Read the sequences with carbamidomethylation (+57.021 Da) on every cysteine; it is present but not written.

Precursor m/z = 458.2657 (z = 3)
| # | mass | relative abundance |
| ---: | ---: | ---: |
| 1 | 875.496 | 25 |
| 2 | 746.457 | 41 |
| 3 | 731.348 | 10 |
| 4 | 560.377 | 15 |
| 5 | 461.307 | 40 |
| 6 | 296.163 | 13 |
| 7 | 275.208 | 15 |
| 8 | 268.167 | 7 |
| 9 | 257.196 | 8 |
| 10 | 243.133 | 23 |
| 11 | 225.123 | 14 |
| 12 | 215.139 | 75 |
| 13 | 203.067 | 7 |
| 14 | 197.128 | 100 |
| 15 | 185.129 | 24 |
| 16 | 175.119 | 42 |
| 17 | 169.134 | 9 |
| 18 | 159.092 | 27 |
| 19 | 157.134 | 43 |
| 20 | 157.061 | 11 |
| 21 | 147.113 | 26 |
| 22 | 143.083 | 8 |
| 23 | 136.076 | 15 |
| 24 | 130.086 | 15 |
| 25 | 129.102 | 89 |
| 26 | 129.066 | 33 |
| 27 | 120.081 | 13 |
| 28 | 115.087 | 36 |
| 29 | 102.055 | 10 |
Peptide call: EIAALEWVSVKK, 0.99
Modified residues: none
Elemental formula: C64H105N15O18
Monoisotopic mass: 1371.7762 Da
Share of listed intensity explained: 69%
Bonds covered: 7 of 11
Observed mass: 1371.775 Da
Order taken from the database: E1-I2, A3-L5, S9-V10
Interpreted peaks: 102.055 a1, 115.087 internal-AA-CO, 129.102 y1-H2O, 130.086 y1-NH3, 143.083 internal-AA, 147.113 y1, 157.134 internal-IA-CO, 159.092 imm. W, 185.129 internal-IA, 215.139 a2, 225.123 b2-H2O, 243.133 b2, 257.196 y2-H2O, 275.208 y2, 296.163 b3-H2O, 461.307 y4, 560.377 y5, 746.457 y6, 875.496 y7

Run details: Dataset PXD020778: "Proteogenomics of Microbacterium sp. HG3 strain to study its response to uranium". Source species: Microbacterium sp. Recorded for this sample: strain: HG3. Enzymatic digestion was performed using trypsin. Data were collected on Q Exactive HF.